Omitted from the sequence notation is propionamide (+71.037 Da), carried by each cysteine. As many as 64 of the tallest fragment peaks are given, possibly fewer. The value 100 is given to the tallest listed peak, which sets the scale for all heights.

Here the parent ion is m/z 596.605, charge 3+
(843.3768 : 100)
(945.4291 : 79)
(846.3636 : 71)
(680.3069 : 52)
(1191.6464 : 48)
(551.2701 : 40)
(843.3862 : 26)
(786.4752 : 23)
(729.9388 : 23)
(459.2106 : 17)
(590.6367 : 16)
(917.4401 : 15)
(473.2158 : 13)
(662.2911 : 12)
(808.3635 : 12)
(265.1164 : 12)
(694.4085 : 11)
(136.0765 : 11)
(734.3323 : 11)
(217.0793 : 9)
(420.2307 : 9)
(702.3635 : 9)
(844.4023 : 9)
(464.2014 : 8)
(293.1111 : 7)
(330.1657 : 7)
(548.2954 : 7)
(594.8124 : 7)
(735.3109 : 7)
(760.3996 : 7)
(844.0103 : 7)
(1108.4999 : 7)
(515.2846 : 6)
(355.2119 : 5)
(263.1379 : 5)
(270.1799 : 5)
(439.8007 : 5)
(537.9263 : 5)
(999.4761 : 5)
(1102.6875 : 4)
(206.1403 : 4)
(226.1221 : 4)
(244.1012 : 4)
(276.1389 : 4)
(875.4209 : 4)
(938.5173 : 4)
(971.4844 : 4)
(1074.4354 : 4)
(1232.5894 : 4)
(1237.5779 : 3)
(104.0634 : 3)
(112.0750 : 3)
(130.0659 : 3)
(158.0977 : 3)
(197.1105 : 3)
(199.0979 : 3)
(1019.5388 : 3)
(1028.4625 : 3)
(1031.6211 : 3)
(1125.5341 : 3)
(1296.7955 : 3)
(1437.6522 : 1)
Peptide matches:
  TAEREDSGVYEMCVK (prob. 99%)
Modified residues: only the fixed ones | Chemical formula: C73H118N20O28S2 | Backbone bonds with an ion: 7 of 14 | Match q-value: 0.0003
Assignments:
843.38 → y6
945.43 → b9
846.36 → b8
680.31 → y5
551.27 → y4
917.44 → a9
473.22 → b9^2
808.36 → y13^2
136.08 → imm(Y)
420.23 → y3
1108.50 → b10
263.14 → VY internal
999.48 → y8
276.14 → y4^2

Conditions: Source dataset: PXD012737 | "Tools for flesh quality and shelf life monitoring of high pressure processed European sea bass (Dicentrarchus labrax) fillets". The sample derives from Dicentrarchus labrax. Proteins were cut into peptides with trypsin. Instrument used: TripleTOF 5600.